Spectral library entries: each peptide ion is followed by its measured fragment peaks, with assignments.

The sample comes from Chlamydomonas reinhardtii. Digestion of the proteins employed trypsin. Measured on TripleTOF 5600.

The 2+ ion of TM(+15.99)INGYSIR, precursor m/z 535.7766
112.047, 45
120.086, 45
136.068, 45
150.051, 89
151.057, 45
152.059, 45
185.114, 45
195.088, 134
214.054, 223
231.081, 45 "b2-H2O+"
233.131, 45
249.080, 89
249.090, 271 "b2+"
249.094, 178
249.099, 89
249.108, 45
288.204, 45 "y2+"
308.133, 45
314.193, 45
362.175, 45 "b3+"
368.188, 45
375.231, 89
375.238, 89 "y3+"
409.206, 45
426.134, 45
433.224, 45
453.210, 45
456.794, 45
471.265, 45
481.767, 45
503.773, 89
506.272, 45
514.311, 45
526.749, 89
527.295, 45
538.293, 45 "y4+"
538.323, 45
583.317, 45
595.308, 45
595.315, 134 "y5+"
595.325, 134
595.339, 45
601.374, 45
610.307, 45
612.307, 45
627.344, 178
627.365, 89
678.310, 45
692.346, 45 "y6-NH3+"
709.334, 134
709.345, 134
709.357, 223 "y6+"
709.370, 360
709.383, 223
709.390, 178
709.398, 223
822.415, 227
822.431, 631
822.443, 542 "y7+"
822.455, 999
822.468, 631
822.480, 223
822.487, 178
822.496, 223
Chance of being right: 99%